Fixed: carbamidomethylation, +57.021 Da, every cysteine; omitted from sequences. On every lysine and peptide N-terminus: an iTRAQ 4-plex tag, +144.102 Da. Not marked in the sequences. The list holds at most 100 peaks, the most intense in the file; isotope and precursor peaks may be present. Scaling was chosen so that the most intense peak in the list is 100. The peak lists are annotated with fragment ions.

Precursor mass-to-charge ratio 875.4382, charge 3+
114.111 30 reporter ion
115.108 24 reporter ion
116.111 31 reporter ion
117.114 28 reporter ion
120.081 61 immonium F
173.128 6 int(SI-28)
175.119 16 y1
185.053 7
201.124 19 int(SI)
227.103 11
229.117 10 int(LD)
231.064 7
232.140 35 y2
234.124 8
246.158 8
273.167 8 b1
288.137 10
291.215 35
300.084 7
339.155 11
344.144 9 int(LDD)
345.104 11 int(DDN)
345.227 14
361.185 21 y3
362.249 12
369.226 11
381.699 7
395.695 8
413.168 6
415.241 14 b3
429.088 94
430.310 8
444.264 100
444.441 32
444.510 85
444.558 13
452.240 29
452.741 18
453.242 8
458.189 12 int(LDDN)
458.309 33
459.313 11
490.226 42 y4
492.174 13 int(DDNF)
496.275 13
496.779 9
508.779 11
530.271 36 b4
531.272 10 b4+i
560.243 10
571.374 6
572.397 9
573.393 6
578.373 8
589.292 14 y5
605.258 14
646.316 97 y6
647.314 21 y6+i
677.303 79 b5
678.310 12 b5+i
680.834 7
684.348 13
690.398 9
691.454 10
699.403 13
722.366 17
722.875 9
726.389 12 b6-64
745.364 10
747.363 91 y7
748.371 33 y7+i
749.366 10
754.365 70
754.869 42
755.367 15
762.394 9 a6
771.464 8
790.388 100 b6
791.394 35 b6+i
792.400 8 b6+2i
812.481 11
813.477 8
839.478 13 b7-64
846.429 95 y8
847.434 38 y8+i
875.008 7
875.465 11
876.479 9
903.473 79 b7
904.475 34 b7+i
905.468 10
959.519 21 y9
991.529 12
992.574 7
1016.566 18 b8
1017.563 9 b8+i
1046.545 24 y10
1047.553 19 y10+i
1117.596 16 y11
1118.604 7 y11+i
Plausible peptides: {"QAADM[Oxidation]ILLDDNFASIVTGVEEGR": "confident"}
Modified residues: oxidation on M5; Chemical formula: C109[13C]3H182N29[15N]O40S; Monoisotopic mass: 2623.2921 Da; Matched intensity: 57%; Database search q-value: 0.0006; Neutral mass: 2623.293 Da; Order not fixed by the main ion series: D9-F12

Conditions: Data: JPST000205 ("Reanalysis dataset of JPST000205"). Sample origin: Homo sapiens. Quantitative proteomics comparing a metastatic clone of the colorectal cancer cell line HCT116 with its non-metastatic parent clone. Samples were iTRAQ 4-plex labelled (metastatic: 116/117. Experimental condition: strain: HCT116; material: cells; health: colorectal cancer; itraq mix: metastatic clone (116, 117) vs non-metastatic parent clone (114, 115). The digesting enzyme was trypsin. Source instrument: LTQ Orbitrap Velos.